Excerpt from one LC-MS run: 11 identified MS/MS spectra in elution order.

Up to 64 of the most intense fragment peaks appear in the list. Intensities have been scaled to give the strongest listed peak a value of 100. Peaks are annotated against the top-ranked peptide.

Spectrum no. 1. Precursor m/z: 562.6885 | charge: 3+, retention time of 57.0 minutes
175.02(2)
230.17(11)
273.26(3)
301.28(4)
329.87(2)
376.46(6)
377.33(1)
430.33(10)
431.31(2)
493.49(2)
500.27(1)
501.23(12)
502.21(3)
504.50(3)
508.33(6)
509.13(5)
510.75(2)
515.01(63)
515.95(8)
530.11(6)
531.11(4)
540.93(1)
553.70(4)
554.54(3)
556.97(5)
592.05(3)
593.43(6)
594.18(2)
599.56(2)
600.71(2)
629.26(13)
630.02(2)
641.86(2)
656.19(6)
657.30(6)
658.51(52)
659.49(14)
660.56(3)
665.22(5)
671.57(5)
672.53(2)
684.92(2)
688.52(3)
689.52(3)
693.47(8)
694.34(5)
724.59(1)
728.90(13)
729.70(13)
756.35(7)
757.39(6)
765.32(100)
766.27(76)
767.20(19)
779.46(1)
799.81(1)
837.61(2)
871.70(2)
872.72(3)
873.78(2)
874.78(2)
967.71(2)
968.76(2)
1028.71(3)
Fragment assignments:
273.26 → a1
301.28 → b1
376.46 → y1
377.33 → y1 iso1
430.33 → b2
431.31 → b2 iso1
501.23 → b3
502.21 → b3 iso1
504.50 → y2
508.33 → y5++
515.01 → b6++
592.05 → b8++
593.43 → y7++
629.26 → y8++
656.19 → b9++
658.51 → y4
659.49 → y4 iso1
671.57 → b5
672.53 → b5 iso1
693.47 → y9++
1028.71 → b6
First choice: [TMT6plex]-AEAGLK[TMT6plex]PGQK[TMT6plex]
Conf.: 99%

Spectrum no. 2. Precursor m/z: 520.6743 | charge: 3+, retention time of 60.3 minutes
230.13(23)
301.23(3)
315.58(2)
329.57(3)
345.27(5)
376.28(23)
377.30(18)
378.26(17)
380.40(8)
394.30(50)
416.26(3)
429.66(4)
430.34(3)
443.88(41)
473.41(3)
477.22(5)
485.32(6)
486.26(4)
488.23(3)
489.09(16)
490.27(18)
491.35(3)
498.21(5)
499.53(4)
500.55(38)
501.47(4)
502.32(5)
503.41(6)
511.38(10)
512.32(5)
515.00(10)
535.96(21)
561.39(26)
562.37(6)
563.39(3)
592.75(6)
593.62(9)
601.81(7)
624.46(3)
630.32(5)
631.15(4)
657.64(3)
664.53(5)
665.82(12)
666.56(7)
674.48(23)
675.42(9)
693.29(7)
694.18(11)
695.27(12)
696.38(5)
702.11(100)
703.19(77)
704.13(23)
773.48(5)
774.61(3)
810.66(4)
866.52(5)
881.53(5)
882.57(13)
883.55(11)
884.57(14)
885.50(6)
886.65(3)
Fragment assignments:
301.23 → b1
376.28 → y1
394.30 → b3++
443.88 → b4++
490.27 → y2
491.35 → y2 iso1
500.55 → b5++
515.00 → precursor-H2O+++
535.96 → b6++
561.39 → y3
562.37 → y3 iso1
674.48 → y4
675.42 → y4 iso1
773.48 → y5
774.61 → y5 iso1
884.57 → y6-H2O
885.50 → y6-H2O iso1
First choice: [TMT6plex]-AK[TMT6plex]EVLANK[TMT6plex]
Conf.: 99%

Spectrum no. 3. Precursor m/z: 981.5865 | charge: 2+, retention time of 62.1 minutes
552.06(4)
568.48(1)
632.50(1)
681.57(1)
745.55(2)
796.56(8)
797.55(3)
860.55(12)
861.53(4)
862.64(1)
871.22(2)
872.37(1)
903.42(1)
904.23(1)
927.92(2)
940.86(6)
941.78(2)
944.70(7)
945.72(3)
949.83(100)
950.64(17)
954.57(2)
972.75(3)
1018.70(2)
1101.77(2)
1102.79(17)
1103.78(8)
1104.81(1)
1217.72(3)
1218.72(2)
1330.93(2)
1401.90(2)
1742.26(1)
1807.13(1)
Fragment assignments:
552.06 → y6++
745.55 → b5
860.55 → b6
861.53 → b6 iso1
944.70 → y4
945.72 → y4 iso1
972.75 → precursor-H2O++
1018.70 → b8
1102.79 → y6
1103.78 → y6 iso1
1217.72 → y7
1218.72 → y7 iso1
First choice: [TMT6plex]-AM[Oxidation]IALDGTPNK[TMT6plex]K[TMT6plex]
Conf.: 90%

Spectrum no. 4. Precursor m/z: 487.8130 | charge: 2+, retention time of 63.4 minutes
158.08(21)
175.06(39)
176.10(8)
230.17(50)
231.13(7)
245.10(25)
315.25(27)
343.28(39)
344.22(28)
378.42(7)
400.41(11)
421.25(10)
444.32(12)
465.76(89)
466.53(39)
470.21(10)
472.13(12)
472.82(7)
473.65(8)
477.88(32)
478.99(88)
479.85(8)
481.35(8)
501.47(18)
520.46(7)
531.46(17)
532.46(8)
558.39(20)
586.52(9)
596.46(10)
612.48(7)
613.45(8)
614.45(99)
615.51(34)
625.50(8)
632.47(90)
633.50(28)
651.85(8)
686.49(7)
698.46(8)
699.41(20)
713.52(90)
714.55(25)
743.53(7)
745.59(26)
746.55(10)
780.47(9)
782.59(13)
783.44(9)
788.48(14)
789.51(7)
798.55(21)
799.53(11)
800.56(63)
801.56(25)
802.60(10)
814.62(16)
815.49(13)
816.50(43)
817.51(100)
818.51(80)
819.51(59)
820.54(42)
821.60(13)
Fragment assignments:
175.06 → y1
315.25 → a1
343.28 → b1
444.32 → b2
478.99 → precursor-H2O++
501.47 → b3
531.46 → y5
532.46 → y5 iso1
596.46 → b4-H2O
614.45 → b4
615.51 → b4 iso1
632.47 → y6
633.50 → y6 iso1
713.52 → b5
714.55 → b5 iso1
782.59 → b6-H2O
800.56 → b6
801.56 → b6 iso1
First choice: [TMT6plex]-ITGIVSR
Conf.: 99%

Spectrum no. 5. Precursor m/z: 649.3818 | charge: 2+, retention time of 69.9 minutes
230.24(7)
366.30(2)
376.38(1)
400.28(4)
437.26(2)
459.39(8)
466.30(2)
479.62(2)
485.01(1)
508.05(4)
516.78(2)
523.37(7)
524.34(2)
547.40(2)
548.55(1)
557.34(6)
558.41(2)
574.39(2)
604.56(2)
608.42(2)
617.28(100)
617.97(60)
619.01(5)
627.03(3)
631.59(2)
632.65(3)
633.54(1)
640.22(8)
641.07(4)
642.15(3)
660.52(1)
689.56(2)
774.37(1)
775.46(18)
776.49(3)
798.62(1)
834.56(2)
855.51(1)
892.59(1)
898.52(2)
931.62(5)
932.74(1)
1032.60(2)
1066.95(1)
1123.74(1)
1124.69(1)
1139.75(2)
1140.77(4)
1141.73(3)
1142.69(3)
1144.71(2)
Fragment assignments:
400.28 → b2
523.37 → y2
524.34 → y2 iso1
775.46 → b5
776.49 → b5 iso1
898.52 → y5
First choice: [TMT6plex]-GIFIDM[Oxidation]K[TMT6plex]
Conf.: 90%

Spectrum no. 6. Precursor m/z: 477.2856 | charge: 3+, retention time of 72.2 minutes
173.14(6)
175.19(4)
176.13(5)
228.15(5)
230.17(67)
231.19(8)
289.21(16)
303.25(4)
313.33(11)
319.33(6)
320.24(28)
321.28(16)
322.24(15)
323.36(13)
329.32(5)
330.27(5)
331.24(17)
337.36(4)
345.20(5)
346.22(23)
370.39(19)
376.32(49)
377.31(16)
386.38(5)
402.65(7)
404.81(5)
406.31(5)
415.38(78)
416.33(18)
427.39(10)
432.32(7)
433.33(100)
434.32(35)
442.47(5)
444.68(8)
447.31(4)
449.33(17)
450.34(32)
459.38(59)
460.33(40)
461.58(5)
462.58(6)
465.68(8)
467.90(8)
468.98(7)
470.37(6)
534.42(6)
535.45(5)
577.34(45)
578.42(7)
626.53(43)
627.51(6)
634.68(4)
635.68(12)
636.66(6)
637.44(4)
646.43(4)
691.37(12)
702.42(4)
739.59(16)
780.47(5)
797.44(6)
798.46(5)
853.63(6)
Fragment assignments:
175.19 → y1
289.21 → y5++
322.24 → y2
329.32 → b1
346.22 → y6++
370.39 → b5++
427.39 → b6++
442.47 → b2
577.34 → y5
578.42 → y5 iso1
626.53 → b4
627.51 → b4 iso1
691.37 → y6
739.59 → b5
853.63 → b6
First choice: [TMT6plex]-VILAINPSAM[Oxidation]R
Conf.: 99%

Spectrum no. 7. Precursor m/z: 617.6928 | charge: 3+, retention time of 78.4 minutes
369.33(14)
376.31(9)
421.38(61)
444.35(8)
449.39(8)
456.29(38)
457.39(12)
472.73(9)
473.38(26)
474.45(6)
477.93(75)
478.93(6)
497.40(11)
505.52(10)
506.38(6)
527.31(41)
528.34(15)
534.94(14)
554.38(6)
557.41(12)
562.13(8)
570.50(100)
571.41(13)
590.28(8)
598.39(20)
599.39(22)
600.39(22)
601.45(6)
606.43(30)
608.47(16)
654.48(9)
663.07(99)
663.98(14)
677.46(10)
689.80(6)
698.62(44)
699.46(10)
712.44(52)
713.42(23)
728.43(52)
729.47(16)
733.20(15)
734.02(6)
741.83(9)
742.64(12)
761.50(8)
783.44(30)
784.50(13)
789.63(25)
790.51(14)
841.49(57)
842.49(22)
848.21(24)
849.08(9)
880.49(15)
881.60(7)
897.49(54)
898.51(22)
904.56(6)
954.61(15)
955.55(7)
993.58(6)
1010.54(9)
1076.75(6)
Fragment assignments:
376.31 → y1
449.39 → y5++
477.93 → b6++
534.94 → b7++
608.47 → b8++
783.44 → y4
784.50 → y4 iso1
897.49 → y5
898.51 → y5 iso1
954.61 → b6
955.55 → b6 iso1
First choice: [TMT6plex]-RQQLAQNFLM[Oxidation]K[TMT6plex]
Conf.: 85%

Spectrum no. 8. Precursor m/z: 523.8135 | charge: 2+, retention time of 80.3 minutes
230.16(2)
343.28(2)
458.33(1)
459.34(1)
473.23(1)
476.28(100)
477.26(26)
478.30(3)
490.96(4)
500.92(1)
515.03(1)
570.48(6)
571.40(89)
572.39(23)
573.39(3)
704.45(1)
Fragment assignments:
476.28 → y4
477.26 → y4 iso1
571.40 → b3
572.39 → b3 iso1
First choice: [TMT6plex]-LLDPFGR
Conf.: 90%

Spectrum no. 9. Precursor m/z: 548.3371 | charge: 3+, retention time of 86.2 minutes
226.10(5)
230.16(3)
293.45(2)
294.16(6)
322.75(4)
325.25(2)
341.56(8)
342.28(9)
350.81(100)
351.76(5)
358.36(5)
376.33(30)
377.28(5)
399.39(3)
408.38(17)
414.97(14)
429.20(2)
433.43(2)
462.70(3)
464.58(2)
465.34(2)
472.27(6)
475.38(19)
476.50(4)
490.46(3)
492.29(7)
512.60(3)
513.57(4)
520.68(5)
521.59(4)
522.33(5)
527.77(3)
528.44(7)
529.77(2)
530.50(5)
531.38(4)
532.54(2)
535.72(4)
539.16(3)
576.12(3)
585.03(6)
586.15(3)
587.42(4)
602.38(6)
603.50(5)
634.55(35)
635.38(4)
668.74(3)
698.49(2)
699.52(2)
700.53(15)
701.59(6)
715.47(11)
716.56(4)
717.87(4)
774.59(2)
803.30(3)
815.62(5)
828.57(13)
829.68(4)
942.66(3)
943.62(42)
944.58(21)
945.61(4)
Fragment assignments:
350.81 → y4++
376.33 → y1
377.28 → y1 iso1
408.38 → y5++
414.97 → b5++
475.38 → y2
476.50 → y2 iso1
602.38 → b3
634.55 → b9++
698.49 → b4-NH3
700.53 → y4
701.59 → y4 iso1
715.47 → b4
716.56 → b4 iso1
815.62 → y5
828.57 → b5
829.68 → b5 iso1
943.62 → b6
944.58 → b6 iso1
First choice: [TMT6plex]-MLQLLDPQVK[TMT6plex]
Conf.: 99%

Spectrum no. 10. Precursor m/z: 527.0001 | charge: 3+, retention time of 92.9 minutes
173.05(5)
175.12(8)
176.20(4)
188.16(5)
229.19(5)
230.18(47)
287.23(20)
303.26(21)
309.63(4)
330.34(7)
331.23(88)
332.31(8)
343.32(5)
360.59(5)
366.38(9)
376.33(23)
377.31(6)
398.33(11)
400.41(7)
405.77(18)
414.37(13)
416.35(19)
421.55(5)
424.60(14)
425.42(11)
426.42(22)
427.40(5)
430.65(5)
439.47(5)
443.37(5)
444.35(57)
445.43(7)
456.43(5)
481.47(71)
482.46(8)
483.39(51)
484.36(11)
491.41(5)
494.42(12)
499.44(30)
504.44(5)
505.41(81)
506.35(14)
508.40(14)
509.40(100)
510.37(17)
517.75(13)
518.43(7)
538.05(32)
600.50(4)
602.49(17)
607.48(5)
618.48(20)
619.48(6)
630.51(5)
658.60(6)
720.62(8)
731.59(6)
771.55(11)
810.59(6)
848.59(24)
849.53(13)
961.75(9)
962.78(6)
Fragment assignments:
366.38 → y4++
376.33 → y1
377.31 → y1 iso1
481.47 → b6++
494.42 → b2
505.41 → y2
506.35 → y2 iso1
538.05 → b7++
600.50 → y3-H2O
602.49 → b8++
607.48 → b3
618.48 → y3
619.48 → y3 iso1
720.62 → b4
731.59 → y4
848.59 → b5
849.53 → b5 iso1
961.75 → b6
962.78 → b6 iso1
First choice: [TMT6plex]-YTLIQILEK[TMT6plex]
Conf.: 99%

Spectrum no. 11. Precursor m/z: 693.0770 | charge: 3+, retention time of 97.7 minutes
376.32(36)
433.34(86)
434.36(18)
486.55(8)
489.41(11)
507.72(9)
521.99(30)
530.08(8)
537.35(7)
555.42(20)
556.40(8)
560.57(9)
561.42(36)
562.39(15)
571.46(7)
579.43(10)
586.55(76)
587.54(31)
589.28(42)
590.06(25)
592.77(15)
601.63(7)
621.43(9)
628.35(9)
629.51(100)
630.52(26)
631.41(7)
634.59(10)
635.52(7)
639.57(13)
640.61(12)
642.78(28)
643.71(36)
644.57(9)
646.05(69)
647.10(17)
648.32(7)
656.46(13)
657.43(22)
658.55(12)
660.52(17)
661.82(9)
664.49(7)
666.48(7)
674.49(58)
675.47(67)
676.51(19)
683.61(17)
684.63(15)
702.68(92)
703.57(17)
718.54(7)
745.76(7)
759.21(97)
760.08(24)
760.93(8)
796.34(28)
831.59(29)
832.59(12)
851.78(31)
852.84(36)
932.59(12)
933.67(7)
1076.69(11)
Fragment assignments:
376.32 → y1
433.34 → y2
434.36 → y2 iso1
507.72 → b7++
561.42 → y3
562.39 → y3 iso1
589.28 → b8++ or y8++
646.05 → b9++
656.46 → y4-H2O
657.43 → y4-NH3
658.55 → y4-NH3 iso1
674.49 → y4
702.68 → b10++
759.21 → b11++
851.78 → b13++
First choice: [TMT6plex]-DNVPVM[Oxidation]LYLLLQGK[TMT6plex]
Conf.: 90%

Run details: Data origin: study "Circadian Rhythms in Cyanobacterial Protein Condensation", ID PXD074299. Taxonomy: Synechococcus elongatus PCC 7942 = FACHB-805. The study asks how the circadian clock controls glycogen metabolism in the cyanobacterium Synechococcus elongatus PCC 7942, focusing on rhythmic condensation of glycogen synthase GlgA. Cells collected at dawn and dusk were separated into insoluble pellet and soluble supernatant fractions, and their proteomes were compared by TMT-labelled quantitative proteomics. Pellet and supernatant proteins chloroform-methanol extracted, trypsin digested, TMT labelled and fractionated; nano C18 Reprosil column, 180 min ACN gradient, Orbitrap Fusion Lumos DDA top20 HCD. Recorded for this sample: strain: PCC 7942; time: dusk; extract: insoluble pellet fraction. Proteolysis was carried out with trypsin. The instrument in this experiment was Orbitrap Fusion Lumos; ions were fragmented by CID. Fragment m/z values are accurate only to about 0.5.